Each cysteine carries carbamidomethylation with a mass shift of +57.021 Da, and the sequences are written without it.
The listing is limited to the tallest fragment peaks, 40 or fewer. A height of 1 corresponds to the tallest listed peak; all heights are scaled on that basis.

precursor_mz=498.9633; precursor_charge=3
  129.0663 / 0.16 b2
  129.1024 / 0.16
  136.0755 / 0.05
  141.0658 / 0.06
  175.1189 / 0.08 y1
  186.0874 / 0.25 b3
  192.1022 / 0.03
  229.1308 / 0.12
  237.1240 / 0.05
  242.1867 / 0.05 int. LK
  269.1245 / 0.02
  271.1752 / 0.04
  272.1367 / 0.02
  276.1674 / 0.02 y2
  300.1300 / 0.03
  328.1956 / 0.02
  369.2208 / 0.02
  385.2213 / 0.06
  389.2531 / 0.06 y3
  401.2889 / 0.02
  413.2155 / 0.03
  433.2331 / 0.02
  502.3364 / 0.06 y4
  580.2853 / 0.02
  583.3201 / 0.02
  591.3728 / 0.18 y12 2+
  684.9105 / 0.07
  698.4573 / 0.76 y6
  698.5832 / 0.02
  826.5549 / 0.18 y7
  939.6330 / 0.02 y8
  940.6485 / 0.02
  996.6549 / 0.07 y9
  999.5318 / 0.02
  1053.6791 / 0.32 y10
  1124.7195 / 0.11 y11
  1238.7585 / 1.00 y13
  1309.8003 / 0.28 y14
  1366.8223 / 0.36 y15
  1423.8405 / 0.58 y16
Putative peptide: AGGAGGAGGLKPVIITR
Chance of being right: 99%
Other contenders: none
Calculated monoisotopic mass: 1493.8678 Da | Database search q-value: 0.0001 | Protein match: Immunoglobulin-binding protein 1 (LOC113496598, A0A7E5VU46) | Organism: Trichoplusia ni | Observed mass: 1493.868 Da | Order not shown by the fragments: P12-V13

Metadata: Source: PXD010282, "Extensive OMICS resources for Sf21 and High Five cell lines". The study covers Spodoptera frugiperda and Trichoplusia ni. Cleavage enzyme: trypsin. Fragment m/z values are singly charged equivalents where a charge could be assigned, and as recorded otherwise.